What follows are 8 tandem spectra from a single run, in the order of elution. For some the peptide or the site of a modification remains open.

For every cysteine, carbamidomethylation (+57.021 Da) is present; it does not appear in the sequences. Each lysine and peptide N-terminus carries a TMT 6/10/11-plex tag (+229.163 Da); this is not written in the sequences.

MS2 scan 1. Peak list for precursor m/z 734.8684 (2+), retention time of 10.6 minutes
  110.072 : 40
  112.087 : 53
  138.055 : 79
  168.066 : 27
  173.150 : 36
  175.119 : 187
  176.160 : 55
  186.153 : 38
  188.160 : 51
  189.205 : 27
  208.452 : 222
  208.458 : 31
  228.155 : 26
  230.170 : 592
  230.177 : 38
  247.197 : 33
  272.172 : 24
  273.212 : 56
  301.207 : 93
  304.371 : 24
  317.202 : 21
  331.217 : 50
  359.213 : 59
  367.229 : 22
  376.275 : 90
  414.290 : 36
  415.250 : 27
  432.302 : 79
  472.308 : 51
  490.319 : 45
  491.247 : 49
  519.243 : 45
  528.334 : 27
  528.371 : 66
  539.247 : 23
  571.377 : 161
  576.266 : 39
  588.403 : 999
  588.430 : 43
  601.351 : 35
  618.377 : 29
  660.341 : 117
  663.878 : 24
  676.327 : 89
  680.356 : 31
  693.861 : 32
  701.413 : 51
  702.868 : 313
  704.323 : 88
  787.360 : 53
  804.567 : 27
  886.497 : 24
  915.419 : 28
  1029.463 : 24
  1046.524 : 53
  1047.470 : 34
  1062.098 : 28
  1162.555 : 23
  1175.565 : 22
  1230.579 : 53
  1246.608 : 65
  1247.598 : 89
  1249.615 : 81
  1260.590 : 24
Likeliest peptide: ECGQM[+15.9949]QNK
Posterior probability: 90%
Formula: C53[13C]8H103N15[15N]2O20S2; Calculated monoisotopic mass: 1467.7216 Da; Precursor error: +0.5 ppm; Protein match: UBX domain-containing protein 7 (UBXN7, O94888); Residues: 159-166
Marked peaks:
  230.170 whole tag
  331.217 a1
  359.213 b1
  376.275 y1
  472.308 y2-H2O
  490.319 y2
  491.247 a2
  519.243 b2
  576.266 b3
  601.351 y3-NH3
  618.377 y3
  676.327 a4
  701.413 y4-CH4SO
  702.868 precursor-CH4SO(2+)
  704.323 b4
  787.360 b5-CH4SO
  886.497 y6-CH4SO
  915.419 b6-CH4SO
  1029.463 b7-CH4SO
  1046.524 y7-CH4SO

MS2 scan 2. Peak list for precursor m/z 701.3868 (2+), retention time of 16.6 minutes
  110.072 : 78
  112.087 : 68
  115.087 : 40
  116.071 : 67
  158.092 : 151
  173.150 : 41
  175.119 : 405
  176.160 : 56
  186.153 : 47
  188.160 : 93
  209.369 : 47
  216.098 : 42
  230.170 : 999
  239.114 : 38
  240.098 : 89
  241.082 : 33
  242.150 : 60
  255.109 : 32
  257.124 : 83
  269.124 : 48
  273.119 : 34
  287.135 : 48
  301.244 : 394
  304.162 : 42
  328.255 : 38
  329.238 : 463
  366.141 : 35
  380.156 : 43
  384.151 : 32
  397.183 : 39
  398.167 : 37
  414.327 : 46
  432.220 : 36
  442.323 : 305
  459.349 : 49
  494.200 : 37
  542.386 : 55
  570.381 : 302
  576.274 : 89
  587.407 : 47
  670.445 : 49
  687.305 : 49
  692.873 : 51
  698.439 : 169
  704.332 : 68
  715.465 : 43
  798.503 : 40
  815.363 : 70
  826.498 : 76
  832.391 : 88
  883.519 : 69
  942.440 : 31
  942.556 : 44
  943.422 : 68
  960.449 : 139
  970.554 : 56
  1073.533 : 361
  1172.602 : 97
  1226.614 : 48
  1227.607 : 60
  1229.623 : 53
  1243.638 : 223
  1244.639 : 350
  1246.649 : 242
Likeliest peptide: VLQQQGSQER
Posterior probability: 99%
Formula: C55[13C]4H101N18[15N]O20; Calculated monoisotopic mass: 1400.7575 Da; Precursor error: +1.1 ppm; Protein match: Uncharacterized protein C11orf52 (C11orf52, Q96A22); Residues: 56-65
Marked peaks:
  112.087 immonium R-NH3
  158.092 y1-NH3
  175.119 y1
  216.098 internal SQ
  230.170 whole tag
  242.150 internal LQ
  255.109 internal QGS-H2O
  257.124 internal QQ
  273.119 internal QGS
  287.135 y2-NH3
  301.244 a1
  304.162 y2
  329.238 b1
  414.327 a2
  432.220 y3
  442.323 b2
  542.386 a3
  570.381 b3
  576.274 y5
  670.445 a4
  687.305 y6-NH3
  692.873 precursor-NH3(2+)
  698.439 b4
  704.332 y6
  798.503 a5
  815.363 y7-NH3
  826.498 b5
  832.391 y7
  883.519 b6
  942.440 y8-H2O
  942.556 a7
  943.422 y8-NH3
  960.449 y8
  970.554 b7
  1073.533 y9

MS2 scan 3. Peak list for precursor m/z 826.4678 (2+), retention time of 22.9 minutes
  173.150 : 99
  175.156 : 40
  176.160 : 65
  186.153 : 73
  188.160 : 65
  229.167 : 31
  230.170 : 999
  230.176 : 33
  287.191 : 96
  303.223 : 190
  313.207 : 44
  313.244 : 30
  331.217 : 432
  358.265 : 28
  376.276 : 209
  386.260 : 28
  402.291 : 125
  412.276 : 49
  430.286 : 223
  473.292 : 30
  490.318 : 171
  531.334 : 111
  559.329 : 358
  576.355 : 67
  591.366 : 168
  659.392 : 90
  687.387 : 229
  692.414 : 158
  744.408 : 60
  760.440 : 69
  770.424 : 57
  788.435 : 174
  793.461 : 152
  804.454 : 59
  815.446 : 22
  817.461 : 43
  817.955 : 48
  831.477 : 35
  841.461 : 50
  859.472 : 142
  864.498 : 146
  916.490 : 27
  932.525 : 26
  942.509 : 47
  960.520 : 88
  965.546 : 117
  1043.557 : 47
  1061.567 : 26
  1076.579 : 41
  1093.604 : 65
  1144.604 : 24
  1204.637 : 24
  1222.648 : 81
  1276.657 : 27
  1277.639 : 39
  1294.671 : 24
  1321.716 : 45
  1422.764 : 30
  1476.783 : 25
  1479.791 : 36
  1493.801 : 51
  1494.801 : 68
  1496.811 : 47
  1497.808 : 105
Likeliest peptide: TVEQTATTTNK
Posterior probability: 99%
Formula: C64[13C]8H124N16[15N]2O25; Calculated monoisotopic mass: 1650.9194 Da; Precursor error: +1.0 ppm; Protein match: U2 small nuclear ribonucleoprotein B'' (SNRPB2, P08579); Residues: 112-122
Marked peaks:
  230.170 whole tag
  303.223 a1
  331.217 b1
  358.265 y1-H2O
  376.276 y1
  402.291 a2
  412.276 b2-H2O
  430.286 b2
  473.292 y2-NH3
  490.318 y2
  531.334 a3
  559.329 b3
  591.366 y3
  659.392 a4
  687.387 b4
  692.414 y4
  760.440 a5
  770.424 b5-H2O
  788.435 b5
  793.461 y5
  817.461 precursor-H2O(2+)
  817.955 precursor-NH3(2+)
  831.477 a6
  841.461 b6-H2O
  859.472 b6
  864.498 y6
  932.525 a7
  942.509 b7-H2O
  960.520 b7
  965.546 y7
  1043.557 b8-H2O
  1061.567 b8
  1076.579 y8-NH3
  1093.604 y8
  1144.604 b9-H2O
  1204.637 y9-H2O
  1222.648 y9
  1276.657 b10
  1321.716 y10

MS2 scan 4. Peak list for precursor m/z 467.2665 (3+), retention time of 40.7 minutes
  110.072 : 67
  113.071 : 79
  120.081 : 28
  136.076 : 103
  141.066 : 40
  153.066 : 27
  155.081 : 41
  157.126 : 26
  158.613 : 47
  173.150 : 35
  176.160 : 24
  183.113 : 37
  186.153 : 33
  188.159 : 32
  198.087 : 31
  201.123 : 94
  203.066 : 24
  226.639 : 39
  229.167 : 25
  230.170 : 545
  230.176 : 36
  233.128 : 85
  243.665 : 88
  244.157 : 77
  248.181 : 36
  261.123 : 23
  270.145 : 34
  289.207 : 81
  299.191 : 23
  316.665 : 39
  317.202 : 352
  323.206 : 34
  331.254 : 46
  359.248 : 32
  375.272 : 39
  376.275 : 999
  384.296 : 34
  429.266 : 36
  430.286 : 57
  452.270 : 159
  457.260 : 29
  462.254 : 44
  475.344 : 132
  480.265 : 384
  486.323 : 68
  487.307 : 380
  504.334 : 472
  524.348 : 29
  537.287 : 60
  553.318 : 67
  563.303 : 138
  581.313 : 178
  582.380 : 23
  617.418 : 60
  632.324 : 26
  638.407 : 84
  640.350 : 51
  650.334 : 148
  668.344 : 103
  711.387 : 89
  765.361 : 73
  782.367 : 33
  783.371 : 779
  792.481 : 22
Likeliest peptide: SYTSDLQK
Posterior probability: 99%
Formula: C56[13C]8H104N12[15N]2O20; Calculated monoisotopic mass: 1398.7760 Da; Precursor error: +1.2 ppm; Protein match: LIM domain only protein 7 (LMO7, Q8WWI1); Residues: 751-758
Marked peaks:
  136.076 immonium Y
  203.066 internal SD
  230.170 whole tag
  244.157 y2-NH3(2+)
  289.207 a1
  317.202 b1
  359.248 y1-NH3
  376.275 y1
  452.270 a2
  462.254 b2-H2O
  480.265 b2
  486.323 y2-H2O
  487.307 y2-NH3
  504.334 y2
  553.318 a3
  563.303 b3-H2O
  581.313 b3
  617.418 y3
  640.350 a4
  650.334 b4-H2O
  668.344 b4
  765.361 b5-H2O
  783.371 b5

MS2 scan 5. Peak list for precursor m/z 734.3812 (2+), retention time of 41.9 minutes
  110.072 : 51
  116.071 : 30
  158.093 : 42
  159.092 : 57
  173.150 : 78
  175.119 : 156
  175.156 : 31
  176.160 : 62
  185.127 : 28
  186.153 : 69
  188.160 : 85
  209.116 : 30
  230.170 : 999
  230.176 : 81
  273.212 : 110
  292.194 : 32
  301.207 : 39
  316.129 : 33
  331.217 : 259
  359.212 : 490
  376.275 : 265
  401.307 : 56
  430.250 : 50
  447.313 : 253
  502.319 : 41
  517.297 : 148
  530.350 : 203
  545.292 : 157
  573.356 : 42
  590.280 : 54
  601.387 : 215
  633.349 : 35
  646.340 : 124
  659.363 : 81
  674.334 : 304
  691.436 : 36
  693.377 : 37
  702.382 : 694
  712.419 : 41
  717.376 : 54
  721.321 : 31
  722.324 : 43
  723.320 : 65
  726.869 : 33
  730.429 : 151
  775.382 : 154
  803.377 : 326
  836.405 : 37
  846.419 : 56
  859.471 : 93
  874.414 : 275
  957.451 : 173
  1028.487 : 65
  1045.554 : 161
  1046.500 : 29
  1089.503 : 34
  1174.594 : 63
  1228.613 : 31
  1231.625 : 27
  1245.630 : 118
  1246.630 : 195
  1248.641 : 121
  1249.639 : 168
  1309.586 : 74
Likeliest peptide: EWEEAM[+15.9949]AK
Posterior probability: 99%
Formula: C59[13C]8H104N12[15N]2O20S; Calculated monoisotopic mass: 1466.7481 Da; Precursor error: -0.2 ppm; Protein match: LIM domain only protein 7 (LMO7, Q8WWI1); Residues: 1103-1110
Marked peaks:
  159.092 immonium W
  230.170 whole tag
  331.217 a1
  359.212 b1
  376.275 y1
  447.313 y2
  517.297 a2
  530.350 y3-CH4SO
  545.292 b2
  601.387 y4-CH4SO
  646.340 a3
  674.334 b3
  702.382 precursor-CH4SO(2+)
  730.429 y5-CH4SO
  775.382 a4
  803.377 b4
  846.419 a5
  859.471 y6-CH4SO
  874.414 b5
  957.451 b6-CH4SO
  1028.487 b7-CH4SO
  1045.554 y7-CH4SO

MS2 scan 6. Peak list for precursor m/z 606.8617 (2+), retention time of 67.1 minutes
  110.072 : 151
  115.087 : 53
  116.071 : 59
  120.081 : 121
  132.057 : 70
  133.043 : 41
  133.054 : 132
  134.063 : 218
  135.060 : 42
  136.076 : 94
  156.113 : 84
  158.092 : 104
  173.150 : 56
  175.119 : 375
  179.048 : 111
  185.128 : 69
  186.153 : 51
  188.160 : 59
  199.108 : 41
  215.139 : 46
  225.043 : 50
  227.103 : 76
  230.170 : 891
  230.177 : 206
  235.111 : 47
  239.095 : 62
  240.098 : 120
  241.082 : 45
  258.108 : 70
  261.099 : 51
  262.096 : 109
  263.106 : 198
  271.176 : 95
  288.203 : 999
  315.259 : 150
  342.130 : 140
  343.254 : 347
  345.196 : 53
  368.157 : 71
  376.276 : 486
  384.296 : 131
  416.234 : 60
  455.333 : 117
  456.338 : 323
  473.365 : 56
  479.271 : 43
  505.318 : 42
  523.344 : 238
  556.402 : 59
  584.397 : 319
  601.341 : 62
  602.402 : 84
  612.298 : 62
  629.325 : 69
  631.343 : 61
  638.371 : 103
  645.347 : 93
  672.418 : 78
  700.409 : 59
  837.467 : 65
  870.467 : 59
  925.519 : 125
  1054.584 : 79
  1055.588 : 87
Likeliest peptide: LLQPEDLR
Posterior probability: 50%
Also possible: LIQPEDLR [50%]
Marked peaks (top candidate):
  158.092 y1-NH3
  175.119 y1
  230.170 whole tag
  271.176 y2-NH3
  288.203 y2
  315.259 a1
  342.130 internal PED
  343.254 b1
  456.338 b2
  556.402 a3
  584.397 b3
  612.298 y5-NH3
  629.325 y5
  870.467 y7
  925.519 b6

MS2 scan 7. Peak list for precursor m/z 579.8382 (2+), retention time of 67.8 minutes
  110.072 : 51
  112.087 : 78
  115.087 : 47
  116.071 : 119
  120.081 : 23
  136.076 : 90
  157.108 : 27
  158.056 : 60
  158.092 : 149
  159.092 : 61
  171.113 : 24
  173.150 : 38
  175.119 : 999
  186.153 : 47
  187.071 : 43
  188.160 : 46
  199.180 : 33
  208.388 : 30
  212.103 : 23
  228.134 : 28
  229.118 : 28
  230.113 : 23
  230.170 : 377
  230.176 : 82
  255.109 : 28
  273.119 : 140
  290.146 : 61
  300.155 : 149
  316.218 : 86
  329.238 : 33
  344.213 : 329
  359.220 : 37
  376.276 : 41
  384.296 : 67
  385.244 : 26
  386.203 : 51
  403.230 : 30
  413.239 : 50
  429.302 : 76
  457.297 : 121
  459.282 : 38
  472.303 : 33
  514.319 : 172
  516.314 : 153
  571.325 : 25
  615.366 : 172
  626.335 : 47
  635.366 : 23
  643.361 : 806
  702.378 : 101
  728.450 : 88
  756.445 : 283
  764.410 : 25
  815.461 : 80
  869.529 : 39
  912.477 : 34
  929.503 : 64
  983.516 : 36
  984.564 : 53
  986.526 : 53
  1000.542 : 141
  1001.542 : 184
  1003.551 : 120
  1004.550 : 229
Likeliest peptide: NLGELIDR
Posterior probability: 99%
Formula: C47[13C]4H88N13[15N]O16; Calculated monoisotopic mass: 1157.6607 Da; Precursor error: +1.0 ppm; Protein match: Vacuolar protein sorting-associated protein 53 homolog (VPS53, Q5VIR6); Residues: 439-446
Marked peaks:
  112.087 immonium R-NH3
  157.108 y1-H2O
  158.092 y1-NH3
  171.113 internal LG
  175.119 y1
  187.071 internal GE
  229.118 internal ID
  230.170 whole tag
  273.119 y2-NH3
  290.146 y2
  300.155 internal LGE
  316.218 a1
  344.213 b1
  386.203 y3-NH3
  403.230 y3
  413.239 internal LGEL
  429.302 a2
  457.297 b2
  514.319 b3
  516.314 y4
  571.325 precursor-NH3(2+)
  615.366 a4
  626.335 b4-NH3
  643.361 b4
  702.378 y6
  728.450 a5
  756.445 b5
  815.461 y7
  869.529 b6
  984.564 b7

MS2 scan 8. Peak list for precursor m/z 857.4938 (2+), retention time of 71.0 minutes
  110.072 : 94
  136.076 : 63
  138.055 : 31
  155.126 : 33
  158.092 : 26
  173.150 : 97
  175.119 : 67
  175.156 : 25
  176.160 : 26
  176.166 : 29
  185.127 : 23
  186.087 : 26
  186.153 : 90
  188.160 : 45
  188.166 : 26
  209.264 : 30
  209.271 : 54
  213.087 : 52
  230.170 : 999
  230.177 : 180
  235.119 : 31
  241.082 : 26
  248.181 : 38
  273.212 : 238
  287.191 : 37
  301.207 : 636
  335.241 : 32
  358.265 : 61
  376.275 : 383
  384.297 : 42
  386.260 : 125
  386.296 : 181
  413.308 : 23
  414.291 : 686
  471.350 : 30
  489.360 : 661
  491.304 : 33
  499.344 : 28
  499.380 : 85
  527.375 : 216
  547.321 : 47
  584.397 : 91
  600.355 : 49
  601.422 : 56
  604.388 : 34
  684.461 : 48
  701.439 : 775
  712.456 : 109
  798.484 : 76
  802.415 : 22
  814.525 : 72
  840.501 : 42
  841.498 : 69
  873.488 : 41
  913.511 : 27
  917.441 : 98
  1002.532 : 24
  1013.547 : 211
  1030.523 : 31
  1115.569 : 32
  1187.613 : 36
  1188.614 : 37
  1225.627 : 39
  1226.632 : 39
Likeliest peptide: ALIGQEGDPDLK
Posterior probability: 99%
Formula: C70[13C]8H130N16[15N]2O24; Calculated monoisotopic mass: 1712.9714 Da; Precursor error: +0.9 ppm; Protein match: General transcription factor 3C polypeptide 1 (GTF3C1, Q12789); Residues: 161-172
Marked peaks:
  158.092 internal GQ-CO
  186.087 internal GQ
  213.087 internal DP
  230.170 whole tag
  273.212 a1
  301.207 b1
  358.265 y1-H2O
  376.275 y1
  386.296 a2
  414.291 b2
  471.350 y2-H2O
  489.360 y2
  499.380 a3
  527.375 b3
  584.397 b4
  604.388 y3
  684.461 a5
  701.439 y4
  712.456 b5
  841.498 b6
  873.488 y6
  1002.532 y7
  1013.547 b8
  1187.613 y9
  1188.614 y9 iso1
  1225.627 b10
  1226.632 b10 iso1

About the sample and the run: Species of origin: Homo sapiens. Sample details: run type: fraction series; material: cells; fraction: 3. Enzymatic digestion was performed using trypsin. The spectra come from Q Exactive HF, and fragmentation was by HCD.